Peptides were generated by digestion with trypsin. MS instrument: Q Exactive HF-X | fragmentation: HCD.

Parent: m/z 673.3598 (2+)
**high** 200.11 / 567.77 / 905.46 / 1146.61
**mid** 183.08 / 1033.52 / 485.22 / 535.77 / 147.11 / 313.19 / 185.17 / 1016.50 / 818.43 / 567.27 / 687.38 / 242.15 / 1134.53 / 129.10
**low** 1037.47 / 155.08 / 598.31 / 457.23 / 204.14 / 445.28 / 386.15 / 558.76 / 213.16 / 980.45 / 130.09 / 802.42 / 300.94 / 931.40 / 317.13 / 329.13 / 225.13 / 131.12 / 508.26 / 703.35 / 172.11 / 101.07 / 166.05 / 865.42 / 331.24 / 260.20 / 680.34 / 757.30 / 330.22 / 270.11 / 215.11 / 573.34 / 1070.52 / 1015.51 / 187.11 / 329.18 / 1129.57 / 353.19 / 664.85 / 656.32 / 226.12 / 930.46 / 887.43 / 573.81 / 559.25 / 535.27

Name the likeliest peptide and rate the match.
{"AQLQSMNQNAIK": "99%"}

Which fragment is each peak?
147.11 → y1
260.20 → y2
331.24 → y3
445.28 → y4
573.34 → y5
687.38 → y6
818.43 → y7
905.46 → y8
1033.52 → y9
1146.61 → y10
573.81 → y10^2
200.11 → b2
313.19 → b3
129.10 → y1-H2O
130.09 → y1-NH3
1015.51 → y9-H2O
1016.50 → y9-NH3
508.26 → y9-H2O^2
1129.57 → y10-NH3
183.08 → b2-NH3
172.11 → a2
242.15 → QL internal
329.18 → LQS internal
101.07 → imm(Q)

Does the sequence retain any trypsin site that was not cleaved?
Count: 0.

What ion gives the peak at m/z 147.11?
Assignment for m/z 147.11: y1, i.e. the last residue (K), charge 1+.